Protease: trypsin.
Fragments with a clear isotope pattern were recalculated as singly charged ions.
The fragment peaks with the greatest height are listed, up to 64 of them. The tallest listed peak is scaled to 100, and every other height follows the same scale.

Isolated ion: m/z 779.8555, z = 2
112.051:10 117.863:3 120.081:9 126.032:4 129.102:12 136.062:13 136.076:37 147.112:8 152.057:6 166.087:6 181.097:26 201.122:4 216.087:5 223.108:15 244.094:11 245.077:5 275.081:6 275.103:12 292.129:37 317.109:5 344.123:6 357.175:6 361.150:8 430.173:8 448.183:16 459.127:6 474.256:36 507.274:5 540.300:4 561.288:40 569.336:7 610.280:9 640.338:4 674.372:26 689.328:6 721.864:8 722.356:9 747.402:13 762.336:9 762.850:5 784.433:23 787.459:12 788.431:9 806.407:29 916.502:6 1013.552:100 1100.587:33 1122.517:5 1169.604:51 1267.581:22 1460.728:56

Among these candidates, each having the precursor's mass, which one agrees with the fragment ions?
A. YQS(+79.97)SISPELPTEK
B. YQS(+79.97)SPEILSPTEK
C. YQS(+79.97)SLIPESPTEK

B
Totals of matched b and y ions: 8 for A, 12 for B and 9 for C.

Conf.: probable, 95%
Peak annotations: 1013.552 y9; 1169.604 y11-H3PO4; 561.288 y5; 292.129 b2; 136.076 immonium Y; 474.256 y4; 1100.587 y10; 674.372 y6; 1267.581 y11; 448.183 b4-H3PO4; 129.102 y1-H2O; 275.103 b2-NH3; 787.459 y7; 147.112 y1; 361.150 b3-H3PO4; 459.127 b3; 916.502 y8; 507.274 y9²⁺; 201.122 int(LS); 540.300 int(PEILS)